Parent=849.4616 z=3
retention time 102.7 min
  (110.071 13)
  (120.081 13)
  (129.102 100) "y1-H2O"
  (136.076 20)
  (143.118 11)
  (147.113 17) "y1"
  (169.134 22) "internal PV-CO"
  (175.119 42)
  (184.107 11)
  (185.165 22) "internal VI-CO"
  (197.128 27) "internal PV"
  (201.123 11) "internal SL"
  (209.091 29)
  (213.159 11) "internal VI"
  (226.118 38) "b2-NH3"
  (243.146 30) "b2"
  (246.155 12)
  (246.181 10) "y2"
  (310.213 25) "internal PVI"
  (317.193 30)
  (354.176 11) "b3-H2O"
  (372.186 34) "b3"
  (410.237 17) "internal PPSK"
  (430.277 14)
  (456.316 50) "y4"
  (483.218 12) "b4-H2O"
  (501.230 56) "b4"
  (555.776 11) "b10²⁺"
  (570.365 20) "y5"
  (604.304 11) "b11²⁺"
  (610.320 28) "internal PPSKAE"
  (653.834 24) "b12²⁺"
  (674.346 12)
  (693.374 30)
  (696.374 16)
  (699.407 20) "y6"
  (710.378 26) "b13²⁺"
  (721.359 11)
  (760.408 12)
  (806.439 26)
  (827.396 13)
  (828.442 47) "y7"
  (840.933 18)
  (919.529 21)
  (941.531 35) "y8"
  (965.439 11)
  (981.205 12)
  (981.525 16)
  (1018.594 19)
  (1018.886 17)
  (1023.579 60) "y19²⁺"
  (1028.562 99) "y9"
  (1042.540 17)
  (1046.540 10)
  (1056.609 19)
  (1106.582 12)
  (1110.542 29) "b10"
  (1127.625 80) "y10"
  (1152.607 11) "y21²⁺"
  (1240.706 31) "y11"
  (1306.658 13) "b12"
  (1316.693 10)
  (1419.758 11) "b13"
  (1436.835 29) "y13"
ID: NKEEPPSKAEPVIVSLEENPLVK (99%)
Mods: none
Monoisotopic mass: 2545.3639 Da
Precursor error: -0.4 ppm
Intensity explained: 68%
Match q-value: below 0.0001
Source protein: Sodium/myo-inositol cotransporter 2 (Slc5a11, Q8K0E3)
Location: 629-651
Measured neutral mass: 2545.363 Da

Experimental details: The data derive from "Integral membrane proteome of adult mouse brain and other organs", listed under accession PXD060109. The sample analysed here came from Mus musculus. The sample: genotype: wild type; material: kidney; extract: integral membrane fraction (carbonate-extracted); time: adult. Digestion enzyme: trypsin.